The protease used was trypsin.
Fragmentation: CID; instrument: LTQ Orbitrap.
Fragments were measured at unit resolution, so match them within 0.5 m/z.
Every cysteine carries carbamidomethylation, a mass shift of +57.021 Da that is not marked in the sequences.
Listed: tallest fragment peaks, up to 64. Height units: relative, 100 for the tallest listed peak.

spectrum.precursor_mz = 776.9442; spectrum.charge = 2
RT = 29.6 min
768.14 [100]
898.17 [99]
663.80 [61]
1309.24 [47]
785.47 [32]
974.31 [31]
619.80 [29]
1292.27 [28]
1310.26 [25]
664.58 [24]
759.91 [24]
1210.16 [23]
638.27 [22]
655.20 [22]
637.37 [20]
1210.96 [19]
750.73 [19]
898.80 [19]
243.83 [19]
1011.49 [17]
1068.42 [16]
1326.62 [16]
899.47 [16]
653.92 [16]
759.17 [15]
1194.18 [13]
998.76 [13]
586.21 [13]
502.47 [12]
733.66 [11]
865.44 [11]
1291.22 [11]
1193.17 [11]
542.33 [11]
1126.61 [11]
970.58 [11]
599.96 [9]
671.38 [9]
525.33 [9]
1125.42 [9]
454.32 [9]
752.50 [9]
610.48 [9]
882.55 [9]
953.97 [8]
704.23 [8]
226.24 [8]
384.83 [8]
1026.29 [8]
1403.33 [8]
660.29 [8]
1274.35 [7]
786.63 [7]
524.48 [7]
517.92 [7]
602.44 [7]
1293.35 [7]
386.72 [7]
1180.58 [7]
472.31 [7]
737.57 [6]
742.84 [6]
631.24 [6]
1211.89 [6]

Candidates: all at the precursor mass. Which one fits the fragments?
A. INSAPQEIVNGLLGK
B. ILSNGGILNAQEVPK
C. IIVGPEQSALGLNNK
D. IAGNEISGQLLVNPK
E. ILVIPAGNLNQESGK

Chosen: B (ILSNGGILNAQEVPK). Matching b and y ions: 2 for A, 18 for B, 6 for C, 4 for D and 3 for E.

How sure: confident, 99%
Peak assignments:
* 243.83 = y2 +PK
* 472.31 = y4 +EV
* 599.96 = y5 +Q
* 671.38 = y6 +A
* 785.47 = y7 +N
* 898.17 = y8 +L
* 1011.49 = y9 +I
* 1068.42 = y10 +G
* 1125.42 = y11 +G
* 1326.62 = y13 +SN
* 663.80 = y13^2
* 542.33 = b6
* 655.20 = b7 +I
* 882.55 = b9 +LN
* 638.27 = b7-NH3
* 865.44 = b9-NH3
* 786.63 = y7 isotope